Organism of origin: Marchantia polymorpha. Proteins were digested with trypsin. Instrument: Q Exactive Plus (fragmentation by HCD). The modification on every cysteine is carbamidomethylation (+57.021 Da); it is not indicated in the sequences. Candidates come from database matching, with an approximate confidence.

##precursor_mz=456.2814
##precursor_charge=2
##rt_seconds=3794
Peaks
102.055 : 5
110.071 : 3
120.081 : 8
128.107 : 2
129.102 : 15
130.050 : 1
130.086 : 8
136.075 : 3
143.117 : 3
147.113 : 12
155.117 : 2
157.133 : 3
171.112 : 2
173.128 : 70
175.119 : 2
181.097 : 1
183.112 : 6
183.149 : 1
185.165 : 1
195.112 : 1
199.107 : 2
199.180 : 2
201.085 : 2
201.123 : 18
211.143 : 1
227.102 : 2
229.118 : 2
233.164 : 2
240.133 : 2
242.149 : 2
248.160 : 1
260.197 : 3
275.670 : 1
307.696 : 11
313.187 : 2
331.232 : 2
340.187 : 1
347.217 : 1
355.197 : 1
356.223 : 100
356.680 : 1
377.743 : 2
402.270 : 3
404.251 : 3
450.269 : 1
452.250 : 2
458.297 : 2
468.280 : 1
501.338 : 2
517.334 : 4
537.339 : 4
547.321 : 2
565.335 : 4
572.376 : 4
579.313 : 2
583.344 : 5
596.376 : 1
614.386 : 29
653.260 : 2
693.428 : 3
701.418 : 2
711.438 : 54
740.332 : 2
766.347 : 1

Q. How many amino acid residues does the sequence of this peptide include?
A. The peptide has 9 residues.

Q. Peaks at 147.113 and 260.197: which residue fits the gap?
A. The spacing comes out at 113.084. That corresponds to leucine or isoleucine (L/I), residue mass 113.084.

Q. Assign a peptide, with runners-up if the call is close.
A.
1) SIPPLGSLK: almost certain, 99%

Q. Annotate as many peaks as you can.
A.
129.102	y1-H2O
130.086	y1-NH3
143.117	internal-LG-CO
147.113	y1
171.112	internal-LG
173.128	a2
183.112	b2-H2O
183.149	internal-IP-CO
195.112	internal-PP
201.123	b2
211.143	internal-IP
260.197	y2
307.696	y6++
347.217	y7-H2O++
355.197	internal-PLGS
356.223	y7++
404.251	y4
452.250	internal-PPLGS
468.280	internal-PLGSL
517.334	y5
537.339	a6
547.321	b6-H2O
565.335	b6
596.376	y6-H2O
614.386	y6
693.428	y7-H2O
711.438	y7